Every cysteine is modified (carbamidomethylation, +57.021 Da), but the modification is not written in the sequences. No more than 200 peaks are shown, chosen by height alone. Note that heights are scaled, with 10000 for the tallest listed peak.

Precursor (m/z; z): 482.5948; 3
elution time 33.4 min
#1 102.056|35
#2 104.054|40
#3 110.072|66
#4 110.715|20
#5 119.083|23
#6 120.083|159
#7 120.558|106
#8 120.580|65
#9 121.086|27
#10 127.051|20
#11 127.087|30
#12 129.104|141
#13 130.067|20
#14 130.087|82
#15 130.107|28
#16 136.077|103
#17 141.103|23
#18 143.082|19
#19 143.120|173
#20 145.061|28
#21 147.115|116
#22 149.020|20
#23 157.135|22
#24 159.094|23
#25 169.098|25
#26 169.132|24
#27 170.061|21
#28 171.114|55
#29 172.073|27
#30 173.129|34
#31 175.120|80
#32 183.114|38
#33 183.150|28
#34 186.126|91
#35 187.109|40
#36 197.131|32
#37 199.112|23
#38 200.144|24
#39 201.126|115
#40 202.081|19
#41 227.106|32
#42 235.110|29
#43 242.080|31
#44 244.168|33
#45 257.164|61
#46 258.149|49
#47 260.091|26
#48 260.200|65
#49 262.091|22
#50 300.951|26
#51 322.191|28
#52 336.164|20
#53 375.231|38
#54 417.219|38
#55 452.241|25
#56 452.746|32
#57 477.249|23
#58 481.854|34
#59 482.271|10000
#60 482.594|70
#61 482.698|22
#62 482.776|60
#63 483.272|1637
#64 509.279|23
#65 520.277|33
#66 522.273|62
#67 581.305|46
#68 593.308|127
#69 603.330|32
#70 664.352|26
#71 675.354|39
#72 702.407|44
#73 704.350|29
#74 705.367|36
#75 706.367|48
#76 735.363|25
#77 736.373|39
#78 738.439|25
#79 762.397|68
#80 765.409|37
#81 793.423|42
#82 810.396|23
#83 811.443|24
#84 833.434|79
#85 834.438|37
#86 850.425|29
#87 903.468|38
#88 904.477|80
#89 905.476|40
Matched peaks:
  175.120 y1 +R
  375.231 y3 +LS
  675.354 y5 +YH
  762.397 y6 +S
  833.434 y7 +A
  417.219 y7++
  904.477 y8 +A
  452.746 y8++
  509.279 y9++ +L
  581.305 y11++ +SG
  172.073 b3 +GGG
  482.594 precursor+++
  110.072 H immonium
  136.077 Y immonium
  834.438 y7 13C
  905.476 y8 13C
Possible peptides:
- GGGISGLAASYHLSR	near certain
Mods: none
Formula: C62H100N20O20
Calculated monoisotopic mass: 1444.7423 Da
Error: +14.0 ppm
Intensity explained: 6%
Bonds covered: 9 of 14
Protein match: Protoporphyrinogen oxidase (PPOX, P50336)
Location: 9-23
Protein's organism: Homo sapiens
Neutral mass: 1444.763 Da
Cleavage: one end was not made by the enzyme
Residues whose order the peaks leave open: S5-G6, Y11-H12, L13-S14

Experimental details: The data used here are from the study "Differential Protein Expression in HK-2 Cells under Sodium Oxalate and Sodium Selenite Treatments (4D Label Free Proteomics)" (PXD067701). The biological material was derived from Homo sapiens. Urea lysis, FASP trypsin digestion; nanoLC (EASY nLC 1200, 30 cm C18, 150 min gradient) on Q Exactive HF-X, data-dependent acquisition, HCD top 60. Sample conditions: strain: HK-2; material: cells. Digest: trypsin. Ions fragmented via HCD.